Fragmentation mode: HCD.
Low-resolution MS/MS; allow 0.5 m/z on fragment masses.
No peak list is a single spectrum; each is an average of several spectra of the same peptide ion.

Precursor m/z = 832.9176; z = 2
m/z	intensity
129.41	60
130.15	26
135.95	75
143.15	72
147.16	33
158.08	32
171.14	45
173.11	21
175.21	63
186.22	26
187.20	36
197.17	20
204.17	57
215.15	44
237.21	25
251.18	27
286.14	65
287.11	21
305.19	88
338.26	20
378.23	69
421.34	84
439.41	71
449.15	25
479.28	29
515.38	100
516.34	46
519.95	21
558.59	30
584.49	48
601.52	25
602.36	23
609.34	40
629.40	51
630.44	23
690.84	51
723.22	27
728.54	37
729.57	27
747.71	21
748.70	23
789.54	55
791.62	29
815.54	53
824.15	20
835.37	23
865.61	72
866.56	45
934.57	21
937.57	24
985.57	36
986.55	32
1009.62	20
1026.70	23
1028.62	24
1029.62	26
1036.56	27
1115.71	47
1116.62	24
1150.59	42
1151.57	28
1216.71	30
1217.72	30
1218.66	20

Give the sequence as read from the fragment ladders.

From precursor m/z 832.9176 and charge 2+, the neutral mass comes to 1663.821 Da.

From a start of water plus a proton (19.018), the y ions read from the C-terminal end:
y1 147.16: +128.14 = K/Q
y2 204.17: +57.01 = G
y3 305.19: +101.02 = T
y5 515.38: +210.19 = possibly L/I + P (order not shown)
y6 629.40: +114.02 = N
y7 728.54: +99.14 = V
y8 865.61: +137.07 = H
y9 1028.62: +163.01 = Y
y10 1115.71: +87.09 = S
y11 1216.71: +101.00 = T
Going from the last y ion to the whole peptide (MH+): 448.12 = a gap (residues unknown)

b-ion ladder, read starting at the N-terminus, from a single proton (1.007):
b2 171.14: +170.13 = possibly A + V, or G + L/I (order not shown)
b3 286.14: +115.00 = D
b4 449.15: +163.01 = Y
b ion 937.57: +488.42 = a gap (residues unknown)
b ion 1036.56: +98.99 = V
b ion 1150.59: +114.03 = N

Partial sequence: <170.13>DYTSYHVN<210.19>TG(K/Q).

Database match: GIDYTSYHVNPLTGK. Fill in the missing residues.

- GI: calculated 170.106, observed 170.13
- PL: calculated 210.137, observed 210.19
Total: 1663.821 Da calculated, 1663.821 Da from the precursor.

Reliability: 99%
Labelled peaks:
  147.16 y(1)
  204.17 y(2)
  305.19 y(3)
  515.38 y(5)
  629.40 y(6)
  728.54 y(7)
  865.61 y(8)
  1028.62 y(9)
  1115.71 y(10)
  558.59 y(10)++
  1216.71 y(11)
  171.14 b(2)
  286.14 b(3)
  449.15 b(4)
  937.57 b(8)
  1036.56 b(9)
  1150.59 b(10)
  130.15 y(1)-NH3
  186.22 y(2)-H2O
  143.15 a(2)
  824.15 precursor-H2O++
  516.34 y(5) isotope
  630.44 y(6) isotope
  866.56 y(8) isotope
  1116.62 y(10) isotope
  1151.57 b(10) isotope